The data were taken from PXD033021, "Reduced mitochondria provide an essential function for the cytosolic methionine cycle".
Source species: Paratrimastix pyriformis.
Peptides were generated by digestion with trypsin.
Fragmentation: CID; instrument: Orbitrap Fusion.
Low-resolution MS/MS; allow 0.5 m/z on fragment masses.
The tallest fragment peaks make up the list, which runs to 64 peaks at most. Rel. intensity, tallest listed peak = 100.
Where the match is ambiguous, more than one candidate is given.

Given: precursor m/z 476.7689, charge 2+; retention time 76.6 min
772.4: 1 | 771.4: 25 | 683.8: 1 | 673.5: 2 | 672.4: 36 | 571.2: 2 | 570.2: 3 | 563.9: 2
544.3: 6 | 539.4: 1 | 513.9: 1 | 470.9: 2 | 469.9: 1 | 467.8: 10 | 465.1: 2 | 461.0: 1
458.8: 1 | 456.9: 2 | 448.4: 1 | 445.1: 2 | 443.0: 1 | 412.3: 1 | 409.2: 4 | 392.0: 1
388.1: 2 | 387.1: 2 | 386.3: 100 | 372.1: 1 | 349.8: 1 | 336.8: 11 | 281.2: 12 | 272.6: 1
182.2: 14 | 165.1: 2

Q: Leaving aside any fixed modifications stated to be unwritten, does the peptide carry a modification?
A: Yes. Modification entry: a TMT 6/10/11-plex tag on the N-terminus.

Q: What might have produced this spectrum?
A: [TMT6plex]-GTGVQVY [99%]

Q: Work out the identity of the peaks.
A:
182.2 y1
281.2 y2
409.2 y3
445.1 b3
544.3 b4
672.4 b5
771.4 b6
165.1 y1-NH3
467.8 parent-H2O(2+)
673.5 b5 isotope
772.4 b6 isotope

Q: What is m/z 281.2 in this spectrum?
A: The peak at m/z 281.2 is assigned to y2, which represents the last 2 residues (VY), charge 1+.

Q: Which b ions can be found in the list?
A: b3, b4, b5 and b6.

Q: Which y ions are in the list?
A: y1, y2 and y3.